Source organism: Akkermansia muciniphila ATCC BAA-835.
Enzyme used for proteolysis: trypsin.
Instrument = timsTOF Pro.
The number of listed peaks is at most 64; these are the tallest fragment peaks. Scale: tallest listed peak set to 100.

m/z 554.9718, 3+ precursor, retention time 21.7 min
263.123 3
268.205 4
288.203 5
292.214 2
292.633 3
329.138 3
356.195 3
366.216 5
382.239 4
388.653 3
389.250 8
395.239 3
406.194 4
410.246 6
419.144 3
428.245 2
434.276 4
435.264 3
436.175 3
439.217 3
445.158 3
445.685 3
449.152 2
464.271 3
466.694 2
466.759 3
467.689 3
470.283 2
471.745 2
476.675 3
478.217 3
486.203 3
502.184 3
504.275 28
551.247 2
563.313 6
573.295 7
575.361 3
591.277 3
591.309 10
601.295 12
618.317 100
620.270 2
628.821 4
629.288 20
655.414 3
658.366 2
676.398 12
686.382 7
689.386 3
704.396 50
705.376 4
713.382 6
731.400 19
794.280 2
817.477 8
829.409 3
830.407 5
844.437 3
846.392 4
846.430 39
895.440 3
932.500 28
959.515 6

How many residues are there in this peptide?
Number of residues: 14.

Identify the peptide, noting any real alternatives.
KGIYELLDINDTLR
Match probability: 99%

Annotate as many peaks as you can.
- y2, 288.203
- y3, 389.250
- y4, 504.275
- y5, 618.317
- y6, 731.400
- y7, 846.430
- y8, 959.515
- b5, 591.309
- b6, 704.396
- b7, 817.477
- b8, 932.500
- b8++, 466.759
- y5-NH3, 601.295
- y6-H2O, 713.382
- y7-NH3, 829.409
- y8-NH3++, 471.745
- b5-H2O, 573.295
- b6-H2O, 686.382
- b11-H2O++, 628.821
- a5, 563.313
- a6, 676.398
- internal IYE, 406.194